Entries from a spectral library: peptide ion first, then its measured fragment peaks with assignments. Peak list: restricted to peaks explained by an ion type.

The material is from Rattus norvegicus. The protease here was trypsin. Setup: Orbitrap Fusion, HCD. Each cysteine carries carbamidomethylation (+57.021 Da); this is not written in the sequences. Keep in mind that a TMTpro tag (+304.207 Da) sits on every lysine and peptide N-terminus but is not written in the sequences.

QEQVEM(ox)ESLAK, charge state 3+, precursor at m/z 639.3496
173.129 7 int. SL-CO
183.113 2 int. SL-H2O
201.124 5 int. SL
229.119 6 int. VE
240.098 5 int. EQ-H2O
249.091 5 int. EM(ox)-CO
258.109 6 int. EQ
259.075 40 int. EM(ox)-H2O
277.086 31 int. EM(ox)
305.215 12 cleaved tag
346.107 9 int. M(ox)ES-H2O
364.118 4 int. M(ox)ES
376.154 5 int. VEM(ox)
405.279 6 a1
433.274 44 b1
451.321 62 y1
522.358 92 y2
534.322 2 a2
562.317 38 b2
635.443 20 y3
662.381 14 a3
690.375 100 b3
722.474 15 y4
761.448 14 a4
772.415 4 b4-NH3
789.444 48 b4
833.505 2 y5-H2O
890.489 2 a5
918.487 38 b5
934.552 2 y6-CH4SO
Match confidence: near certain

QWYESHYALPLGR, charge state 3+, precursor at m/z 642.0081
136.076 92 Imm-Y
158.093 14 y1-NH3
159.092 38 Imm-W
175.119 39 y1
183.150 32 int. LP-CO
197.104 19 int. SH-CO
207.088 4 int. SH-H2O
207.113 6 int. YA-CO
211.145 27 int. LP
215.115 10 y2-NH3
225.099 26 int. SH
232.141 10 y2
235.108 7 int. YA
268.166 8 int. PLG
273.135 13 int. HY-CO
282.182 4 int. ALP
293.114 5 int. YE
301.130 12 int. HY
305.215 12 cleaved tag
328.199 9 y3-NH3
372.168 6 int. HYA
388.162 8 int. SHY
405.279 15 a1
424.267 5 y4-H2O
425.252 42 y4-NH3
433.274 100 b1
442.278 61 y4
459.200 8 int. SHYA
555.363 22 y5
559.274 5 b6-H2O²⁺
568.280 7 b6²⁺
591.359 16 a2
619.354 60 b2
626.400 61 y6
754.423 9 a3
782.417 23 b3
789.463 68 y7
883.464 4 a4
911.461 27 b4
926.523 11 y8
970.498 6 a5
980.481 14 b5-H2O
998.493 24 b5
1013.555 14 y9
1142.598 7 y10
1143.600 9 y10 13C
1305.662 5 y11
1306.661 7 y11 13C
Match confidence: near certain